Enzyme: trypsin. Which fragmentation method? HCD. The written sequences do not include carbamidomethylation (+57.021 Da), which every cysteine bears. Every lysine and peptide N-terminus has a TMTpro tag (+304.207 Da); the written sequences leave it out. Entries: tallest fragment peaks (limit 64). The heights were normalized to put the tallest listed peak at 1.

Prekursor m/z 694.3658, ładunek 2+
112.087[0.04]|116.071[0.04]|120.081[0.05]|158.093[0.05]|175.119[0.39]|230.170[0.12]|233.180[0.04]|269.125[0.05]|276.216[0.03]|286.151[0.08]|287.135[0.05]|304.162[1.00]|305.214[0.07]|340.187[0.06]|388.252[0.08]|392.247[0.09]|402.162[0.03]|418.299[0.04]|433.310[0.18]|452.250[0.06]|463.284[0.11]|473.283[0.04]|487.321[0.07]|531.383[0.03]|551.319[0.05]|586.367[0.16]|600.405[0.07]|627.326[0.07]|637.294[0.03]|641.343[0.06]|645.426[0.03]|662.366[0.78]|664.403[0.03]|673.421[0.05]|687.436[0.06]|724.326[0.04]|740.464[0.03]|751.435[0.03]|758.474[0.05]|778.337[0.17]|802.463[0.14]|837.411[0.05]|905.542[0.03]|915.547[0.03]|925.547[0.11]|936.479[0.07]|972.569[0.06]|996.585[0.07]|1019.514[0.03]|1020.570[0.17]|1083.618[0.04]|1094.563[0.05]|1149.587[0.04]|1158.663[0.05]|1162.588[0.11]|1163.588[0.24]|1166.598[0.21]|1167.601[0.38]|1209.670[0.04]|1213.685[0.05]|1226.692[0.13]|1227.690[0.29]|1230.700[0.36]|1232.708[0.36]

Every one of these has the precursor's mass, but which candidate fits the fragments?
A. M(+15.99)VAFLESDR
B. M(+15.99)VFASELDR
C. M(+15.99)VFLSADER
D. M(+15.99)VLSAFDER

Answer: D, M(+15.99)VLSAFDER. Per candidate, the matched b and y ions number 5 for A, 5 for B, 6 for C and 10 for D.

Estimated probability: 0.99
Labelled peaks: {"175.119": "y1 +R", "304.162": "y2 +E", "637.294": "y5 +AFD", "724.326": "y6 +S", "837.411": "y7 +L", "936.479": "y8 +V", "452.250": "b1 +M(+15.99)", "551.319": "b2 +V", "664.403": "b3 +L", "751.435": "b4 +S", "158.093": "y1-NH3", "286.151": "y2-H2O", "287.135": "y2-NH3", "402.162": "y3-NH3", "487.321": "b2-CH4SO", "600.405": "b3-CH4SO", "687.436": "b4-CH4SO", "758.474": "b5-CH4SO", "905.542": "b6-CH4SO", "1020.570": "b7-CH4SO", "662.366": "p-CH4SO^2", "112.087": "Imm-R-NH3", "120.081": "Imm-F", "305.214": "cleaved tag"}